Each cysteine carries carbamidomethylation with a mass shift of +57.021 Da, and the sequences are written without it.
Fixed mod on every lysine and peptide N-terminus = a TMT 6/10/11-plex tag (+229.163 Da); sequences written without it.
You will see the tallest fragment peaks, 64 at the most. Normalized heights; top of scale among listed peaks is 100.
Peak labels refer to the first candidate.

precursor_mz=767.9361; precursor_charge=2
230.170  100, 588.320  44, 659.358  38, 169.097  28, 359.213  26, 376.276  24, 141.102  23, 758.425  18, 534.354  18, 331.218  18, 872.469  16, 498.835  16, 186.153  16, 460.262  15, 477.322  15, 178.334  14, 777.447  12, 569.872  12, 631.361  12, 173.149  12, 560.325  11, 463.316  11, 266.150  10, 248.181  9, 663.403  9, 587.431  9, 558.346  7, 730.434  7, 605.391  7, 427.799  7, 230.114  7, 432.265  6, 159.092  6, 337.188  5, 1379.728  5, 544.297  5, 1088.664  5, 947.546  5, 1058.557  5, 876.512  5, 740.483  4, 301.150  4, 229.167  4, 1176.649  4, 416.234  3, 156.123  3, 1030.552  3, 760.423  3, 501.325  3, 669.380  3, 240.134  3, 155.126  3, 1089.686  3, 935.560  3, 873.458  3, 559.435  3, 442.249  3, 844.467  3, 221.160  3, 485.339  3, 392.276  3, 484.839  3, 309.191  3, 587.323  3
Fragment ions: [(376.276, "y(1) +K"), (477.322, "y(2) +T"), (663.403, "y(3) +W"), (777.447, "y(4) +N"), (876.512, "y(5) +V"), (947.546, "y(6) +A"), (1176.649, "y(8) +TQ"), (359.213, "b(1) +E"), (460.262, "b(2) +T"), (588.320, "b(3) +Q"), (659.358, "b(4) +A"), (758.425, "b(5) +V"), (872.469, "b(6) +N"), (1058.557, "b(7) +W"), (760.423, "y(4)-17"), (442.249, "b(2)-18"), (331.218, "a(1)"), (432.265, "a(2)"), (560.325, "a(3)"), (631.361, "a(4)"), (730.434, "a(5)"), (1030.552, "a(7)"), (230.114, "internal-TQ"), (301.150, "internal-TQA"), (159.092, "Imm-W"), (230.170, "cleaved tag")]
Candidate: ETQAVNWTK (0.99)
PTMs: only the fixed ones
Molecular formula: C63[13C]8H113N15[15N]2O20
Theoretical neutral mass: 1533.8557 Da
Error: +1.3 ppm
Observed mass: 1533.858 Da

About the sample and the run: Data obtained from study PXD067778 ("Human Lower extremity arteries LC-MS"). The sample comes from Homo sapiens. Experimental condition: material: lower extremity artery. The digest was prepared with trypsin. Measured on TripleTOF 5600 (HCD).